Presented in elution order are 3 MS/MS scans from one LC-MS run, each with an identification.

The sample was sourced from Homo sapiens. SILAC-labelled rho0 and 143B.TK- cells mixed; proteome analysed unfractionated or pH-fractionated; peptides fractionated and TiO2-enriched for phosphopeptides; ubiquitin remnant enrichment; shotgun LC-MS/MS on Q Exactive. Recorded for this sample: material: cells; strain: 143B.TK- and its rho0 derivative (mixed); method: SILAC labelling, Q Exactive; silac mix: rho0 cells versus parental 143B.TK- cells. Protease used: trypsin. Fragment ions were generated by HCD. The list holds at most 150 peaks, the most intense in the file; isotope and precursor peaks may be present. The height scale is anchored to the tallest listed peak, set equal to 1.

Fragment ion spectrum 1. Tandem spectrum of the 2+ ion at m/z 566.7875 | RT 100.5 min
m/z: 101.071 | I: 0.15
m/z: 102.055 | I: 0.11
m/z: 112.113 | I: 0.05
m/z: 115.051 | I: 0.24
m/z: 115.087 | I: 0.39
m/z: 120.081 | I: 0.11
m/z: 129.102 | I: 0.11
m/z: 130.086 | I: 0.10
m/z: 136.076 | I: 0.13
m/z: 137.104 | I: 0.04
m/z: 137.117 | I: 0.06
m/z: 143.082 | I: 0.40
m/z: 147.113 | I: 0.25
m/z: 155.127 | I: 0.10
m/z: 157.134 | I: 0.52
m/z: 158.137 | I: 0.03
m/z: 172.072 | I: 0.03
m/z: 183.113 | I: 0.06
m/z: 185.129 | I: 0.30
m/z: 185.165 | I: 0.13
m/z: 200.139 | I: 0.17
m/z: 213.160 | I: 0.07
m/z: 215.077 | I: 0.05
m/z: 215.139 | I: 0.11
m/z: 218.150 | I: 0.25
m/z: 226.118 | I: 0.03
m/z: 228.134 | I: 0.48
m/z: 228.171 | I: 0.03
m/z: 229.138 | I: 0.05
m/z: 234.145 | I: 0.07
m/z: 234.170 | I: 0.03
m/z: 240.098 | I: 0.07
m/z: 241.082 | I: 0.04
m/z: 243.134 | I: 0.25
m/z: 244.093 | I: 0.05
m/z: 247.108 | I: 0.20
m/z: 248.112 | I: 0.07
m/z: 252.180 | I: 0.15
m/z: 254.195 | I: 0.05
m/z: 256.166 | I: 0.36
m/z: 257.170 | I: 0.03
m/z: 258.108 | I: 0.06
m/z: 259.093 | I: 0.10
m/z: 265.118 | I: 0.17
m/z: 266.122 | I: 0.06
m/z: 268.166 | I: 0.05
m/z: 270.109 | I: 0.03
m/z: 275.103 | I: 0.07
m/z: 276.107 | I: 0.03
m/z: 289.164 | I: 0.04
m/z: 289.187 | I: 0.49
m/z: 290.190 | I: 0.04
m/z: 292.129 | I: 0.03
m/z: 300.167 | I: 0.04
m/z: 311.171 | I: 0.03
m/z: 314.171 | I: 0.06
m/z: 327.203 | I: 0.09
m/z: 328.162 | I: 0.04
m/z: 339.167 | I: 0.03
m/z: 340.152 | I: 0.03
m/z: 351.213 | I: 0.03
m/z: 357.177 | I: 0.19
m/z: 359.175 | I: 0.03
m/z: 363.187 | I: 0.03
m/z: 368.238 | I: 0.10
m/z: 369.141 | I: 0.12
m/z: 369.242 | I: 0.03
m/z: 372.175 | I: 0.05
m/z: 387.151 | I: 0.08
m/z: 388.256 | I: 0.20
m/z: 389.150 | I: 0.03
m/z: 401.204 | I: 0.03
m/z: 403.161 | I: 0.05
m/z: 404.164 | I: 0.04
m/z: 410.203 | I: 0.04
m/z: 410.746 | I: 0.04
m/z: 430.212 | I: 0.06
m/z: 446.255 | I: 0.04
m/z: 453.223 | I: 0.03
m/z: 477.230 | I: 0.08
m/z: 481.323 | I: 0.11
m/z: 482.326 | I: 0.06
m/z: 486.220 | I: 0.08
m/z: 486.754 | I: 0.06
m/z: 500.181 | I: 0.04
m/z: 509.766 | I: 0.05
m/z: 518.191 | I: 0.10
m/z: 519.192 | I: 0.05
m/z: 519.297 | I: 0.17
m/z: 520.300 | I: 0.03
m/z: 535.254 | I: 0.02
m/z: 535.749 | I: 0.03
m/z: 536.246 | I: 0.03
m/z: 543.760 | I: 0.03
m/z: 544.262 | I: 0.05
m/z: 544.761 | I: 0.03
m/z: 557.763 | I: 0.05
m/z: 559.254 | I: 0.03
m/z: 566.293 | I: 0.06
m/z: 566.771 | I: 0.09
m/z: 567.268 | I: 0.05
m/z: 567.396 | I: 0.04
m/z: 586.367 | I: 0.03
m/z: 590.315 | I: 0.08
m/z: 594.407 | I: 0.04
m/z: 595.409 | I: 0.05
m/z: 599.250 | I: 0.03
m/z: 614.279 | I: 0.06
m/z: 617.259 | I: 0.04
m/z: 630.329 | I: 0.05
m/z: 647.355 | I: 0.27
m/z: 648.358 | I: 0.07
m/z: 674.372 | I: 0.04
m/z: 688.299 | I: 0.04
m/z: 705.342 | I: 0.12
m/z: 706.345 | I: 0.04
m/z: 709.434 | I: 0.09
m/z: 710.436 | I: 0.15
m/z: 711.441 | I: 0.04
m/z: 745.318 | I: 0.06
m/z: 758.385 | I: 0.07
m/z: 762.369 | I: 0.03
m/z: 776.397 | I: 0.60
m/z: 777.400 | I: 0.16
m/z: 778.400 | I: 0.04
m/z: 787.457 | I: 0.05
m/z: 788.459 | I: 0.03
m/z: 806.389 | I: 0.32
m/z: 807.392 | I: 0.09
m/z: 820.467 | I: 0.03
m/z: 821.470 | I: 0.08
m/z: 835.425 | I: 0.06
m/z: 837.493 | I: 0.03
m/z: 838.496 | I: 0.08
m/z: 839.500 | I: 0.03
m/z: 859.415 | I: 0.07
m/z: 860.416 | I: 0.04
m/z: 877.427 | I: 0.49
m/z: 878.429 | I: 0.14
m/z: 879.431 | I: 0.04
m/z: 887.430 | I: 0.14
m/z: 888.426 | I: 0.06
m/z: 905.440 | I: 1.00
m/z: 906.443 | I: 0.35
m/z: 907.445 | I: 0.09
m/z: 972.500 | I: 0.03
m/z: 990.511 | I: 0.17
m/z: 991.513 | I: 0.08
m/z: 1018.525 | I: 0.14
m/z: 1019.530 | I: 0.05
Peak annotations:
- 101.071: immonium Q
- 102.055: immonium E
- 115.051: b1
- 129.102: y1-H2O
- 130.086: y1-NH3
- 147.113: y1
- 200.139: a2
- 218.150: y2
- 228.134: b2
- 229.138: b2 iso1
- 289.187: y3
- 290.190: y3 iso1
- 339.167: b3-H2O
- 357.177: b3
- 359.175: internal-QMV
- 369.141: internal-EEQ-H2O
- 372.175: internal-IEE
- 387.151: internal-EEQ
- 388.256: y4
- 389.150: internal-EQM
- 430.212: internal-QMVA
- 453.223: y8++
- 486.220: b4
- 509.766: y9++
- 518.191: internal-EEQM
- 519.192: internal-EEQM iso1
- 519.297: y5
- 520.300: y5 iso1
- 614.279: b5
- 630.329: y6-NH3
- 647.355: y6
- 648.358: y6 iso1
- 745.318: b6
- 758.385: y7-H2O
- 776.397: y7
- 777.400: y7 iso1
- 778.400: y7 iso2
- 887.430: y8-H2O
- 888.426: y8-H2O iso1
- 905.440: y8
- 906.443: y8 iso1
- 907.445: y8 iso2
- 1018.525: y9
- 1019.530: y9 iso1
Candidate: (+43.01)-AIEEQMVAAK, confident
Modifications: carbamylation on the N-terminus; Formula: C47H81N13O17S; Monoisotopic mass: 1131.5594 Da; Bonds covered: 9 of 9; Source protein: RNA cytidine acetyltransferase (NAT10, Q9H0A0); Organism: Homo sapiens

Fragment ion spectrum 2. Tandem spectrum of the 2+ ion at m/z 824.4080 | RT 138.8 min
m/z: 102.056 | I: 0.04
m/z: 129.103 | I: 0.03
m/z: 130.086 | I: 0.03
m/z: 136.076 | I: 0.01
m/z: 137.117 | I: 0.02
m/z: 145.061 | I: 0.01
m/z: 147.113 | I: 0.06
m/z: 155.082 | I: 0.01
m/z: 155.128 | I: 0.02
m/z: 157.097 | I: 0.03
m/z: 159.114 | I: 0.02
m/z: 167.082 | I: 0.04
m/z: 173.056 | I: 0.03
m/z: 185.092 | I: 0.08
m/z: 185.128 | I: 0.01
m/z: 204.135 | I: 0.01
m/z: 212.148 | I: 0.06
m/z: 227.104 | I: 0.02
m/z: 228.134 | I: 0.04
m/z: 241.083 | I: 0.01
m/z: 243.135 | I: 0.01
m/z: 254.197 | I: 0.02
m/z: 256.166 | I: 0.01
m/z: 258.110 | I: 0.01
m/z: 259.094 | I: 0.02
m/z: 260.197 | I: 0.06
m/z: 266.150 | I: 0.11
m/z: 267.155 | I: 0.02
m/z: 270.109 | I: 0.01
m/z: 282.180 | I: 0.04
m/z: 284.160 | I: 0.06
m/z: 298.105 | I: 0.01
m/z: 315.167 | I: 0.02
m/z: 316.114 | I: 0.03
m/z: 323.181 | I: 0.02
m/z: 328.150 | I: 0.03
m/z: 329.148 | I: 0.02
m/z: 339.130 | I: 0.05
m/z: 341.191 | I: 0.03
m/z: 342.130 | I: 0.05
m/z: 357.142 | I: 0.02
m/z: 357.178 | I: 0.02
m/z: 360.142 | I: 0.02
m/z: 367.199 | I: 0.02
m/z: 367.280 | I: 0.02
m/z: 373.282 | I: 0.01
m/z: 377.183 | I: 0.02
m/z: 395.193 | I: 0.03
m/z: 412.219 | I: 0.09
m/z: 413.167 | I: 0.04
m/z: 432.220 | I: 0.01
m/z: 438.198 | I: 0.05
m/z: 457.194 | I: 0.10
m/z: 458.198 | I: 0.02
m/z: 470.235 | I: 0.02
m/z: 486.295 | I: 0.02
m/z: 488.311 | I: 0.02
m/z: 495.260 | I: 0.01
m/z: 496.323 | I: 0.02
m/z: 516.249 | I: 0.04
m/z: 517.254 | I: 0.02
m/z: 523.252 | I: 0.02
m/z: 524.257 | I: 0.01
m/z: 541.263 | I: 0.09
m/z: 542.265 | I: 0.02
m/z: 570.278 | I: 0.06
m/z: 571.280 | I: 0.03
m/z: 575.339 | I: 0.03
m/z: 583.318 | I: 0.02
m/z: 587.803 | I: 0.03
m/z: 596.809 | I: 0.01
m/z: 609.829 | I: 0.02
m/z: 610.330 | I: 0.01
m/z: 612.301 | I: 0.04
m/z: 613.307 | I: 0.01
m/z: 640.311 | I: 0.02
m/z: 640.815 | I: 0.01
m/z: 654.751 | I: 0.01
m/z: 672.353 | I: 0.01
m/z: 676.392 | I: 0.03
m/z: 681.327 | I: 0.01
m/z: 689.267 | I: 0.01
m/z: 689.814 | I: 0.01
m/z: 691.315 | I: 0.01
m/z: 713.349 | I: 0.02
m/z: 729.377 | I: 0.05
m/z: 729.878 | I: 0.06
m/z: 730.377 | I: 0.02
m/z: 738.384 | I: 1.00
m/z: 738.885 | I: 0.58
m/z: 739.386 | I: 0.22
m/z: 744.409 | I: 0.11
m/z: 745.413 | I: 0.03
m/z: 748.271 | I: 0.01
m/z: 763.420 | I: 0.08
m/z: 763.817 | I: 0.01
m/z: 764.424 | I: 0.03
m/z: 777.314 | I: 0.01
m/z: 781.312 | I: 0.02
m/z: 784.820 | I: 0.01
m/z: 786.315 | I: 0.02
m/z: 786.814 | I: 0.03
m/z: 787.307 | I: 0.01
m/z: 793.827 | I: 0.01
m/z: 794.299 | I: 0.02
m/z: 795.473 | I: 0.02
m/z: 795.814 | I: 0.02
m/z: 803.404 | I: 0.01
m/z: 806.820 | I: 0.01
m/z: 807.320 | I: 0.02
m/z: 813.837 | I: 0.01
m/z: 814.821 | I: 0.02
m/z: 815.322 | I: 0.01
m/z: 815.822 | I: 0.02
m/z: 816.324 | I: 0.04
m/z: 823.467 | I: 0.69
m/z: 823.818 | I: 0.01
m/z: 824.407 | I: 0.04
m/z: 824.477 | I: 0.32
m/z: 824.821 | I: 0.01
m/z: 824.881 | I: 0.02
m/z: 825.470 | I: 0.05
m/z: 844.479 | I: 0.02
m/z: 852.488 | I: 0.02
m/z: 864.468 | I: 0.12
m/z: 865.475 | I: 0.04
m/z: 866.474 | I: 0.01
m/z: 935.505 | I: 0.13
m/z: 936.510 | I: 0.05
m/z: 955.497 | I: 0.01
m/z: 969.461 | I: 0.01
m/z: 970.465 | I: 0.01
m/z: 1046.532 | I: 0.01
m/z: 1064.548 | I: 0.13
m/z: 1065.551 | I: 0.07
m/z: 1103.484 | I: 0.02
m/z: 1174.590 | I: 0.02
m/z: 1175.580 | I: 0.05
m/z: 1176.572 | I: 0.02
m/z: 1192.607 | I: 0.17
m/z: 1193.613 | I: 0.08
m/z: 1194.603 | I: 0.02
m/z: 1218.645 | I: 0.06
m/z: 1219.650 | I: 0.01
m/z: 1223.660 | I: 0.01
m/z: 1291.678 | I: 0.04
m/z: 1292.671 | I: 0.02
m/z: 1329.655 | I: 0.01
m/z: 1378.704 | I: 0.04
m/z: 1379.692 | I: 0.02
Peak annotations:
- 102.056: immonium E
- 129.103: y1-H2O
- 130.086: y1-NH3
- 145.061: a1
- 147.113: y1
- 157.097: internal-PS-CO
- 167.082: internal-PS-H2O
- 173.056: b1
- 185.092: internal-PS
- 228.134: internal-VQ
- 258.110: internal-QE
- 260.197: y2
- 266.150: internal-PSV-H2O
- 267.155: internal-PSV-H2O iso1
- 270.109: b2
- 284.160: internal-PSV
- 315.167: internal-SVQ
- 329.148: a3
- 339.130: b3-H2O
- 357.142: b3
- 357.178: internal-VQE
- 373.282: y3
- 412.219: internal-PSVQ
- 438.198: b4-H2O
- 488.311: y4
- 541.263: internal-PSVQE
- 542.265: internal-PSVQE iso1
- 575.339: y5
- 587.803: y11-H2O++
- 596.809: y11++
- 612.301: internal-PSVQEA
- 613.307: internal-PSVQEA iso1
- 676.392: y6
- 729.377: y14-H2O++
- 729.878: y14-H2O++ iso1
- 730.377: y14-H2O++ iso2
- 738.384: y14++
- 738.885: y14++ iso1
- 739.386: y14++ iso2
- 763.420: y7
- 764.424: y7 iso1
- 824.407: parent++
- 864.468: y8
- 865.475: y8 iso1
- 866.474: y8 iso2
- 935.505: y9
- 936.510: y9 iso1
- 1046.532: y10-H2O
- 1064.548: y10
- 1065.551: y10 iso1
- 1174.590: y11-H2O
- 1175.580: y11-NH3
- 1192.607: y11
- 1193.613: y11 iso1
- 1291.678: y12
- 1292.671: y12 iso1
- 1378.704: y13
Candidate: (+43.01)-EPSVQEATSTSDILK, confident
Modifications: carbamylation on the N-terminus; Formula: C68H114N18O29; Monoisotopic mass: 1646.7999 Da; Bonds covered: 14 of 14; Source protein: Serine/arginine repetitive matrix protein 1 (SRRM1, Q8IYB3); Organism: Homo sapiens

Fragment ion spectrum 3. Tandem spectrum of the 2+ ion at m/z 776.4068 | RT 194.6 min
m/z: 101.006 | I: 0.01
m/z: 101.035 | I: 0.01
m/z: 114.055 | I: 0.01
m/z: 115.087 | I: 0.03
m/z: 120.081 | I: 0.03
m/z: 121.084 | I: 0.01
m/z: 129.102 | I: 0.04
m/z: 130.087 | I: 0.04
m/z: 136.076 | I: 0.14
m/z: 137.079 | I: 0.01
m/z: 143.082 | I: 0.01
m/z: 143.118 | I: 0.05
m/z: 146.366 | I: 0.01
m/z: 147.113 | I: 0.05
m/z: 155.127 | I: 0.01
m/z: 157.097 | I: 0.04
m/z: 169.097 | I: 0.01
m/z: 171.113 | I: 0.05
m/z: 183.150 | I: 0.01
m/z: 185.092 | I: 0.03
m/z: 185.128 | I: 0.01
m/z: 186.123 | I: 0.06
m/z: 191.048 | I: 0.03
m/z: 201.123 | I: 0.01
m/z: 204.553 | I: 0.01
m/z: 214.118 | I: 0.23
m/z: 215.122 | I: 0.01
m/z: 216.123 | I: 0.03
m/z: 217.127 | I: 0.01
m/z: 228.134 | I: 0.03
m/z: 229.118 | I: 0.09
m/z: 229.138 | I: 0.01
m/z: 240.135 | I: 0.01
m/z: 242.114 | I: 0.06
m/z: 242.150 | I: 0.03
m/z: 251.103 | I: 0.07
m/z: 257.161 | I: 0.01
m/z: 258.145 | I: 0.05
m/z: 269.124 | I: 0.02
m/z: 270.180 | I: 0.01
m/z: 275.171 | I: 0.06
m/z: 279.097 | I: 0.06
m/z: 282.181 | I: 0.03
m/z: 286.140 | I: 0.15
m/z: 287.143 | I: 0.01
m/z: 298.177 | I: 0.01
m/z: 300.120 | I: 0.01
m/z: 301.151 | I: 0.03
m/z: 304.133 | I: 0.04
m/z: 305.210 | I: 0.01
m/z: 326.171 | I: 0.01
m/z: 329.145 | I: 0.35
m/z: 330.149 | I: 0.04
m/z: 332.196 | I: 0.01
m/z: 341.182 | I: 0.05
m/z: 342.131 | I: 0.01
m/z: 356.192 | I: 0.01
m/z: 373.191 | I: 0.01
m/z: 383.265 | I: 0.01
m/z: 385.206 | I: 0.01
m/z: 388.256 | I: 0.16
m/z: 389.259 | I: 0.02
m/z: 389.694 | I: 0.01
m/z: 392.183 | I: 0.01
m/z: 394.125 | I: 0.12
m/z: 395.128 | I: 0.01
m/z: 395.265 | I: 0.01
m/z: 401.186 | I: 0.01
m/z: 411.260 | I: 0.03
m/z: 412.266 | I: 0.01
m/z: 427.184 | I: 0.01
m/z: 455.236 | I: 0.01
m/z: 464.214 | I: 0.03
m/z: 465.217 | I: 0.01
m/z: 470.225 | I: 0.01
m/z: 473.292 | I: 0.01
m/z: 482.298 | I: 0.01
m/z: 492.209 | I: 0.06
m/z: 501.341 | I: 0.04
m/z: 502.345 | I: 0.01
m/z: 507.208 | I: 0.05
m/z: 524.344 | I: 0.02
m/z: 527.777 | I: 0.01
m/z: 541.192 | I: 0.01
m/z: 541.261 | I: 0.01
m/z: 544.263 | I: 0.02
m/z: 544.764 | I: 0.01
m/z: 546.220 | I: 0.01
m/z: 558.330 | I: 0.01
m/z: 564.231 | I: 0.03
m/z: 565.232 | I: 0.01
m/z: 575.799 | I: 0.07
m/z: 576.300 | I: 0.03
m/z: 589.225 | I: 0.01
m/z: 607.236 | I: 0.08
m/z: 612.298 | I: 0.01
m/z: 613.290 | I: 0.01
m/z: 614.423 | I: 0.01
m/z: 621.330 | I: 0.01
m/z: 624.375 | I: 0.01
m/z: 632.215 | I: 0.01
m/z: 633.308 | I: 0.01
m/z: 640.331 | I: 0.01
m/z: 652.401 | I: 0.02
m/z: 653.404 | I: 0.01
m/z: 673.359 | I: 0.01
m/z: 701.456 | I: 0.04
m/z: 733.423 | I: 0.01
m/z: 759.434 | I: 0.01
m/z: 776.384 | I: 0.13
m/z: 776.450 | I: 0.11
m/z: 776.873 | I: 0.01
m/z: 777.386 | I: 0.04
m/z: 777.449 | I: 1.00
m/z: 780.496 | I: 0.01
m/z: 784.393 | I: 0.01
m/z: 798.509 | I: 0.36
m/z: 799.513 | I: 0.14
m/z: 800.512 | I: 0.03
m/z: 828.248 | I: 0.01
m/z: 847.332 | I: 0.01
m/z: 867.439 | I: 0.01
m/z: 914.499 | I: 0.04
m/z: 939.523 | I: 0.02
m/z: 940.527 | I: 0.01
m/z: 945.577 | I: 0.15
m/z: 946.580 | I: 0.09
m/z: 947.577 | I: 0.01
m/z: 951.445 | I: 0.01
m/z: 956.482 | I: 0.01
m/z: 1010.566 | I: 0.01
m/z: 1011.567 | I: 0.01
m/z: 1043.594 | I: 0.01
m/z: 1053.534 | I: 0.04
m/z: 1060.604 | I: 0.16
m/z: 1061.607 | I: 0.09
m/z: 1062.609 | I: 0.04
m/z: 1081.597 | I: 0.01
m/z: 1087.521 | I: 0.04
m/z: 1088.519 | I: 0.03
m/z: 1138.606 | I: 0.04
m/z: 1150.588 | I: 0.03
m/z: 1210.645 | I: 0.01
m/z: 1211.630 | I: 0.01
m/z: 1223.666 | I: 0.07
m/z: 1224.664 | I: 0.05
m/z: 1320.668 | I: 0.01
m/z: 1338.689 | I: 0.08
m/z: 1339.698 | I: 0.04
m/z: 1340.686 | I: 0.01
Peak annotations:
- 101.035: b1
- 120.081: immonium F
- 129.102: y1-H2O
- 130.087: y1-NH3
- 136.076: immonium Y
- 137.079: immonium Y iso1
- 147.113: y1
- 157.097: internal-PS-CO
- 185.092: internal-PS
- 186.123: a2
- 201.123: internal-SL
- 214.118: b2
- 215.122: b2 iso1
- 229.118: internal-ID
- 242.150: internal-LQ
- 251.103: internal-DY-CO
- 257.161: y2-H2O
- 258.145: y2-NH3
- 275.171: y2
- 279.097: internal-DY
- 298.177: internal-PSL
- 301.151: a3
- 329.145: b3
- 330.149: b3 iso1
- 388.256: y3
- 389.259: y3 iso1
- 392.183: internal-IDY
- 394.125: internal-DYD
- 395.128: internal-DYD iso1
- 411.260: internal-PSLI
- 412.266: internal-PSLI iso1
- 464.214: a4
- 465.217: a4 iso1
- 473.292: y8++
- 492.209: b4
- 501.341: y4
- 502.345: y4 iso1
- 507.208: internal-IDYD
- 524.344: internal-PSLIL
- 541.192: internal-DYDF
- 589.225: b5-H2O
- 607.236: b5
- 614.423: y5
- 652.401: internal-PSLILQ
- 653.404: internal-PSLILQ iso1
- 701.456: y6
- 780.496: y7-H2O
- 798.509: y7
- 799.513: y7 iso1
- 800.512: y7 iso2
- 945.577: y8
- 946.580: y8 iso1
- 947.577: y8 iso2
- 1060.604: y9
- 1061.607: y9 iso1
- 1062.609: y9 iso2
- 1223.666: y10
- 1224.664: y10 iso1
- 1338.689: y11
- 1339.698: y11 iso1
Candidate: (+43.01)-GIDYDFPSLILQK, confident
Modifications: carbamylation on the N-terminus; Formula: C72H110N16O22; Monoisotopic mass: 1550.7981 Da; Bonds covered: 12 of 12; Source protein: MKI67 FHA domain-interacting nucleolar phosphoprotein (NIFK, Q9BYG3); Organism: Homo sapiens